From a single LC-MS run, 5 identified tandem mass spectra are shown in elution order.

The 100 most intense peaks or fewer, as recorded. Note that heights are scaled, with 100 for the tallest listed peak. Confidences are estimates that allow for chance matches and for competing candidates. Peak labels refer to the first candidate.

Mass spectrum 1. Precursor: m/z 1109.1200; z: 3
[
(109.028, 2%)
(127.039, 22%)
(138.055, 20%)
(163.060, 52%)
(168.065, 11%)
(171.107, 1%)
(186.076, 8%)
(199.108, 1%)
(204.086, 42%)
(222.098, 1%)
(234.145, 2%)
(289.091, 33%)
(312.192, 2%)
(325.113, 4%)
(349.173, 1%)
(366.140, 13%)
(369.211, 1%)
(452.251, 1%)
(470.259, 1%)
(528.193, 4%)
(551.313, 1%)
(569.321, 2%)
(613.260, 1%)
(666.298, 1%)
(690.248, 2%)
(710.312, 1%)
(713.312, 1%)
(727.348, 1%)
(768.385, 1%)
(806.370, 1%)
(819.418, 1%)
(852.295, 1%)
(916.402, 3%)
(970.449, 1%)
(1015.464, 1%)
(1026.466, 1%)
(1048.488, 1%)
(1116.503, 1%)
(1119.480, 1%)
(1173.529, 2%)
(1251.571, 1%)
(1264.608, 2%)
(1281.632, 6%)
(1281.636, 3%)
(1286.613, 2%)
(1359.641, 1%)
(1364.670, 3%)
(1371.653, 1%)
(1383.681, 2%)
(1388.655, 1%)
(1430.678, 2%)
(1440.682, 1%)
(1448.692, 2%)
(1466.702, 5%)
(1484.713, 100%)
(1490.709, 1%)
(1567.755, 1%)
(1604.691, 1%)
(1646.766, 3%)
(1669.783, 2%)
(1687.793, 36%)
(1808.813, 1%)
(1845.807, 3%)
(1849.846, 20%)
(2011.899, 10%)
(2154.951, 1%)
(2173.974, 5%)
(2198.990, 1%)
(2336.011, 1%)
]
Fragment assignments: 234.145: y2 | 199.108: b2 | 312.192: b3 | 569.321: b6 | 551.313: b6-H2O | 138.055: ox HexNAc fragment | 168.065: ox HexNAc-2H2O | 186.076: ox HexNAc-H2O | 204.086: ox HexNAc | 366.140: ox HexHexNAc | 528.193: ox Hex2HexNAc | 1281.632: Y0 | 1484.713: Y1 | 1687.793: Y2 | 1849.846: Y3 | 2011.899: Y4 | 2173.974: Y5 | 369.211: int(PIGT)
Peptide matches: {"TPIGTVSYNDSK plus an N-glycan near 2044 Da; its composition is open": "probable"}
Observed mass: 3324.338 Da

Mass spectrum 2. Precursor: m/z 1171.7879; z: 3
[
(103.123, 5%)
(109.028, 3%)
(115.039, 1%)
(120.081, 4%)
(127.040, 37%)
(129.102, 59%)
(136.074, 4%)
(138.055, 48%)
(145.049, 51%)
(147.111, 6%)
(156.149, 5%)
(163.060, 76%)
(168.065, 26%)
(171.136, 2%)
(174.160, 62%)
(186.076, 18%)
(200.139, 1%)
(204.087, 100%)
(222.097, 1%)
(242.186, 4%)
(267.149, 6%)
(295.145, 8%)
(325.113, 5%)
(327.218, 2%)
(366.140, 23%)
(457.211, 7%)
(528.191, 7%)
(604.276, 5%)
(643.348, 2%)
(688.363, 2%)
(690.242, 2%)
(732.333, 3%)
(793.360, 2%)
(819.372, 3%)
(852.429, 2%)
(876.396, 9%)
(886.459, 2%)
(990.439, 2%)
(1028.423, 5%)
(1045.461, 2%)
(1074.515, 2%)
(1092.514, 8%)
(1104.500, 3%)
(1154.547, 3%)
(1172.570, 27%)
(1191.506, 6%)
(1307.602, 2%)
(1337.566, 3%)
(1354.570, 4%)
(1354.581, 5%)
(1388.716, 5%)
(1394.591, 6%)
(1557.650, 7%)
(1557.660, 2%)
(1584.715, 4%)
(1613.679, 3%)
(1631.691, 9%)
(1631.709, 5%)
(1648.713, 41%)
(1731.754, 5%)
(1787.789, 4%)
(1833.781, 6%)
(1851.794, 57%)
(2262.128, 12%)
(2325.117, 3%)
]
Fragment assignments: 147.111: y1 | 457.211: y3 | 604.276: y4 | 732.333: y5 | 819.372: y6 | 876.396: y7 | 990.439: y8 | 1191.506: y10 | 1354.570: y11 | 295.145: b2 | 129.102: y1-H2O | 1028.423: b9-NH3 | 1337.566: b11-H2O | 267.149: a2 | 138.055: ox HexNAc fragment | 168.065: ox HexNAc-2H2O | 186.076: ox HexNAc-H2O | 204.087: ox HexNAc | 366.140: ox HexHexNAc | 528.191: ox Hex2HexNAc | 1648.713: Y0 | 1851.794: Y1 | 120.081: Imm-F | 136.074: Imm-Y
Peptide matches: {"FFYSNN[Glycan:HexNAc2Hex9]GSQFYM[Oxidation]K": "probable"}
Observed mass: 3512.342 Da

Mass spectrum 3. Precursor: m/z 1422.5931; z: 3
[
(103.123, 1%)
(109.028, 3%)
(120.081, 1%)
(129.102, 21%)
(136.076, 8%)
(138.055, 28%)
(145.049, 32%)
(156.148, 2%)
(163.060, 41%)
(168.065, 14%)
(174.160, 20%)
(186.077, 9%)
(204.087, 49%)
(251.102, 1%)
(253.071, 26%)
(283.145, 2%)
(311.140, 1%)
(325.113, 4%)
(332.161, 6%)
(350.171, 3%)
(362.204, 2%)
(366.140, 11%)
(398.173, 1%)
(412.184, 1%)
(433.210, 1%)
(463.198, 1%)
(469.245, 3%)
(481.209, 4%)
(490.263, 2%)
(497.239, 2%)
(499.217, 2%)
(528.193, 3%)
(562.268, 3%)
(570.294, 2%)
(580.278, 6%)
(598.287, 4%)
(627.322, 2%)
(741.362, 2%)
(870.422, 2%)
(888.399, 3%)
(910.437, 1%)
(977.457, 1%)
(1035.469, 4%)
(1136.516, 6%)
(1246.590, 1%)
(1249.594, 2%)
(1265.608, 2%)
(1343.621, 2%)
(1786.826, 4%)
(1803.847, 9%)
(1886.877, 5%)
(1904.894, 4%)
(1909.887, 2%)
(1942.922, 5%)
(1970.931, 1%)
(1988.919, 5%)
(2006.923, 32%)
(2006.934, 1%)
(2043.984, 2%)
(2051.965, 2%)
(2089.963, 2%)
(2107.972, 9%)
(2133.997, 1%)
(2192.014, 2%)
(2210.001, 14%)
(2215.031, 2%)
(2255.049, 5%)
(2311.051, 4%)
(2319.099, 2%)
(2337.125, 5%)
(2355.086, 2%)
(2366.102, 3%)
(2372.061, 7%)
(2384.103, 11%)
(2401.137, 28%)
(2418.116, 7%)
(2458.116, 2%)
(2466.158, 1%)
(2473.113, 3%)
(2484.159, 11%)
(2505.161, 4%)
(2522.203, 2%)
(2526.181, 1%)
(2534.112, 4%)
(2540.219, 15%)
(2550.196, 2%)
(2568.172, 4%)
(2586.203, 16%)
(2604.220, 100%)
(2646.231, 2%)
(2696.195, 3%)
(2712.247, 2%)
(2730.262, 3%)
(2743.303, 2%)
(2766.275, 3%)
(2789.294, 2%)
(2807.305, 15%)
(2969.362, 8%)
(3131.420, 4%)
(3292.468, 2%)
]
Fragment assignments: 362.204: y4 | 490.263: y5 | 627.322: y6 | 741.362: y7 | 888.399: y8 | 1035.469: y9 | 1136.516: y10 | 1249.594: y11 | 1803.847: y17 | 1904.894: y18 | 2051.965: y19 | 2215.031: y20 | 350.171: b3 | 497.239: b4 | 598.287: b5 | 910.437: b9 | 1265.608: b12 | 129.102: y1-H2O | 1786.826: y17-NH3 | 1886.877: y18-H2O | 332.161: b3-H2O | 580.278: b5-H2O | 2089.963: b20-CH4SO | 469.245: a4 | 570.294: a5 | 138.055: ox HexNAc fragment | 168.065: ox HexNAc-2H2O | 186.077: ox HexNAc-H2O | 204.087: ox HexNAc | 366.140: ox HexHexNAc | 528.193: ox Hex2HexNAc | 2401.137: Y0 | 2604.220: Y1 | 2807.305: Y2 | 2969.362: Y3 | 251.102: int(SY) | 283.145: int(YF-CO) | 311.140: int(YF) | 398.173: int(SYF) | 412.184: int(YFT) | 499.217: int(SYFT) | 120.081: Imm-F | 136.076: Imm-Y
Peptide matches: {"VSYFTPGSAQN[Glycan:HexNAc2Hex9]LTFM[Oxidation]NHQGGTK": "probable"}
Observed mass: 4264.757 Da

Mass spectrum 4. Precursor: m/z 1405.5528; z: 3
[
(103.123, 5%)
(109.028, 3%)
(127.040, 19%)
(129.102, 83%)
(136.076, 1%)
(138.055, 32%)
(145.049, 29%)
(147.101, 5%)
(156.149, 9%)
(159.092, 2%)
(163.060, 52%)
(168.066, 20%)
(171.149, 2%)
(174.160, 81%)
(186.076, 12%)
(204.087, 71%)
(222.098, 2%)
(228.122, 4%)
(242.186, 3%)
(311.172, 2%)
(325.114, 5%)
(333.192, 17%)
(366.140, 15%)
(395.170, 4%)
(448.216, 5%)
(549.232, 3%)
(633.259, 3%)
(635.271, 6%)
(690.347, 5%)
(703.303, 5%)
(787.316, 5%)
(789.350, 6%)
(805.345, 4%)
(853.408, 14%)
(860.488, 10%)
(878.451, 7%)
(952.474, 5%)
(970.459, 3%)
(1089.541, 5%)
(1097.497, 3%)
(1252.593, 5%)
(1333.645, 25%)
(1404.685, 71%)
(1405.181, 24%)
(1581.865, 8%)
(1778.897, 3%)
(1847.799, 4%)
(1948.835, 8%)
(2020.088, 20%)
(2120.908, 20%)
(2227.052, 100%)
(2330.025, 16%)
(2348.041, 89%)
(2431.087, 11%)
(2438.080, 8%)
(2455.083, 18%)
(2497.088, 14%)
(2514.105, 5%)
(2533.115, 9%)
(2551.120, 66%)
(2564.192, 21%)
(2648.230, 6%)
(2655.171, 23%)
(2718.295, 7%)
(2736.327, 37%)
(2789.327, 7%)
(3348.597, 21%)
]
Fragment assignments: 333.192: y2 | 448.216: y3 | 690.347: y5 | 853.408: y6 | 952.474: y7 | 1089.541: y8 | 1252.593: y9 | 1847.799: y14 | 1948.835: y15 | 2120.908: y17 | 129.102: y1-H2O | 311.172: b3-H2O | 138.055: ox HexNAc fragment | 168.066: ox HexNAc-2H2O | 186.076: ox HexNAc-H2O | 204.087: ox HexNAc | 366.140: ox HexHexNAc | 2348.041: Y0 | 2551.120: Y1 | 136.076: Imm-Y | 159.092: Imm-W
Peptide matches: {"NLTATSYDDDYHVYEIDWK with an N-glycan of about 1865 Da, composition not settled, taking the precursor as the M+2 isotope peak": "probable"}
Observed mass: 4213.637 Da

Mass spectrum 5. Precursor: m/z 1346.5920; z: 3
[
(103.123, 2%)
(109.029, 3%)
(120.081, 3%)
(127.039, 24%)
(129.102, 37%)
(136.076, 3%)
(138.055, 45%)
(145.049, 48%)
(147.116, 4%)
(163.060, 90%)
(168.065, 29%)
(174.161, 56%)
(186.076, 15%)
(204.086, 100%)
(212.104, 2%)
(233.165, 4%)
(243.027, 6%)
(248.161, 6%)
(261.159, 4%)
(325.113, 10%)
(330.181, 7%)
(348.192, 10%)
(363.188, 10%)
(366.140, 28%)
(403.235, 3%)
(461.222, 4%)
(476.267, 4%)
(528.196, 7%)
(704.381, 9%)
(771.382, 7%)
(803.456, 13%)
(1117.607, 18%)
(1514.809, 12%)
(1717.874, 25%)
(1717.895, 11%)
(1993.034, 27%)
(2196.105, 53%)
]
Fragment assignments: 248.161: y2 | 363.188: y3 | 476.267: y4 | 704.381: y6 | 803.456: y7 | 1117.607: y10 | 1514.809: y14 | 261.159: b2 | 348.192: b3 | 129.102: y1-H2O | 330.181: b3-H2O | 461.222: b4-H2O | 233.165: a2 | 138.055: ox HexNAc fragment | 168.065: ox HexNAc-2H2O | 186.076: ox HexNAc-H2O | 204.086: ox HexNAc | 366.140: ox HexHexNAc | 528.196: ox Hex2HexNAc | 1993.034: Y0 | 2196.105: Y1 | 120.081: Imm-F
Peptide matches: {"FISMPSNVSNIVDLLDTK carrying about 2044 Da of N-glycan of unsettled composition, taking the precursor as the M+1 isotope peak": "probable"}
Observed mass: 4036.754 Da

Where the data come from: The protease here was trypsin.